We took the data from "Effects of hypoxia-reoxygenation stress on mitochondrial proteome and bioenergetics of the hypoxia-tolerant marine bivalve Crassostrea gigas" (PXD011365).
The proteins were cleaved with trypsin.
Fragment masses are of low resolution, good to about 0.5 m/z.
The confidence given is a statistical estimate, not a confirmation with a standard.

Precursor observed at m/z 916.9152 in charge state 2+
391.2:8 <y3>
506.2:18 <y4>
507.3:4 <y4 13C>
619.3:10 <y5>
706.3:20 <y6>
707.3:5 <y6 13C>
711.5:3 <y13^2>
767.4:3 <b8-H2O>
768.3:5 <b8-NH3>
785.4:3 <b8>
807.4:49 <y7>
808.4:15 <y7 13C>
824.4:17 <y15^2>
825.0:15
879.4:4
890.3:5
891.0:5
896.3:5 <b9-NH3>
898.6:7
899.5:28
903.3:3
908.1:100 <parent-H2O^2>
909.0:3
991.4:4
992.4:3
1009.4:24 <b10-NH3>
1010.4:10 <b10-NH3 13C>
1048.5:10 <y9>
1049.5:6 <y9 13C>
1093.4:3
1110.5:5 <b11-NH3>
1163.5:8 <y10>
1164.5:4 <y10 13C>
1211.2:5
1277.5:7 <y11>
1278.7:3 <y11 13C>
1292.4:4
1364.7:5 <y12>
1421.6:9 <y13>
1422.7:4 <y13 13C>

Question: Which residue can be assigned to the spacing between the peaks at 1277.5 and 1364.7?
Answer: Gap 87.2: serine (S), residue mass 87.0.

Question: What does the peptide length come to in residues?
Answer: Number of residues: 17.

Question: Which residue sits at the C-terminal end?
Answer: R = arginine.

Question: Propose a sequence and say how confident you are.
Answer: QGPEGSNDQITSLDTDR - confident, 99%

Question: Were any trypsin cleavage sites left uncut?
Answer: None.